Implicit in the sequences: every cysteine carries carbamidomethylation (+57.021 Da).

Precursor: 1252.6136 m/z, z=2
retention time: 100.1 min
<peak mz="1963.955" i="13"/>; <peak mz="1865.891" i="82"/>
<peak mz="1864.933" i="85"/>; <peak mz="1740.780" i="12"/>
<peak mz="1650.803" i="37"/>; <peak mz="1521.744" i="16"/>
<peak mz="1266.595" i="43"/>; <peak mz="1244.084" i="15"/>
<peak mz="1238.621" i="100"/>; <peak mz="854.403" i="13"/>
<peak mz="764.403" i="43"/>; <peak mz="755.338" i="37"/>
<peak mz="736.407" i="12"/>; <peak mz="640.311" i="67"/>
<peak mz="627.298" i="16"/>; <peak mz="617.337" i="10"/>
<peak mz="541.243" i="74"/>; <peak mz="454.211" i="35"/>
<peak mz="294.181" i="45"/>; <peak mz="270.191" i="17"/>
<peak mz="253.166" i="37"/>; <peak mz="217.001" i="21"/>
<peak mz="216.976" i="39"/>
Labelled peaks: y2 = 294.181, y3 = 454.211, y4 = 541.243, y5 = 640.311, y6 = 755.338, y7 = 854.403, y11 = 1266.595, y15 = 1740.780, b2 = 270.191, b5 = 617.337, b6 = 764.403, b10 = 1238.621, b13 = 1521.744, b14 = 1650.803, b16 = 1864.933, b17 = 1963.955, b2-NH3 = 253.166, a6 = 736.407, prec-NH3^2+ = 1244.084, int(PSVEVD) = 627.298
Putative peptide: LRPSYFPFTEPSVEVDVSCFK
Confidence: very high, 99%
Alternatives: nothing close
PTMs: only the fixed ones; Monoisotopic mass: 2503.2093 Da; Backbone bonds with an ion: 11 of 20; Protein's organism: Streptococcus mutans; Residues whose order the peaks leave open: L1-R2, P3-Y5, P7-E10, P11-V13, F20-K21

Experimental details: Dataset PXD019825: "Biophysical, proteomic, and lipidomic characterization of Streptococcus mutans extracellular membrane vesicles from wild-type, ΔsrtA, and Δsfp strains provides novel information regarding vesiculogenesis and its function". Organism(s): Streptococcus mutans serotype C. Experimental condition: material: cytoplasmic membrane; medium: Terleckyj defined medium; genotype: srtA deletion. Protease for the digest: trypsin. Instrument of acquisition: Q Exactive HF.